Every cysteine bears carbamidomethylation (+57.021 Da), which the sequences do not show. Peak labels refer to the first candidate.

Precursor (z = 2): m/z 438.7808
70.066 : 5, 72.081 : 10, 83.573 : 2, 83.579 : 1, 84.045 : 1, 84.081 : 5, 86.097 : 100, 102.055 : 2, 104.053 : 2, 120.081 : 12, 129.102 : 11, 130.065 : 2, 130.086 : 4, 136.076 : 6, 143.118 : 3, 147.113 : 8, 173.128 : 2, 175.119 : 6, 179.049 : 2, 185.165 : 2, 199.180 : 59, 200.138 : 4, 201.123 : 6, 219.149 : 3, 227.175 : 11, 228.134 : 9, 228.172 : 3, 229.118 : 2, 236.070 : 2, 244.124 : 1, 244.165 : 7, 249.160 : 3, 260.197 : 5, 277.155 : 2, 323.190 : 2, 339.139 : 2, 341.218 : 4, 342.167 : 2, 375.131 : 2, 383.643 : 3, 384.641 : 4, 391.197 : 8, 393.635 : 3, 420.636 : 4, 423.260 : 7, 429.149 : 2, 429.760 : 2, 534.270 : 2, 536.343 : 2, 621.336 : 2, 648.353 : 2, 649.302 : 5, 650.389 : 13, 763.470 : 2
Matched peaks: Imm-K-NH3 at 84.081; Imm-L/I at 86.097; y1-H2O at 129.102; y1-NH3 at 130.086; Imm-Y at 136.076; y1 at 147.113; a2 at 199.180; int. IN-CO at 200.138; b2 at 227.175; int. IN at 228.134; int. IY-CO at 249.160; y2 at 260.197; int. IY at 277.155; b3 at 341.218; int. NIY at 391.197; y3 at 423.260; y4 at 536.343; y5 at 650.389; y6 at 763.470
Assignment: LINIYIK [98%]
Chemical formula: C43H73N9O10 | Calculated monoisotopic mass: 875.5480 Da | Mass error: -1.1 ppm | Matched intensity: 70% | Bonds covered: 6 of 6 | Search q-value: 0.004 | Precursor neutral mass: 875.547 Da

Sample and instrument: Sample source (organism): Psylliodes chrysocephalus. Conditions of this sample: material: whole body, adult females (pool of 4). The proteins had been digested by trypsin. For these measurements the instrument was Q Exactive and fragmentation was done by HCD.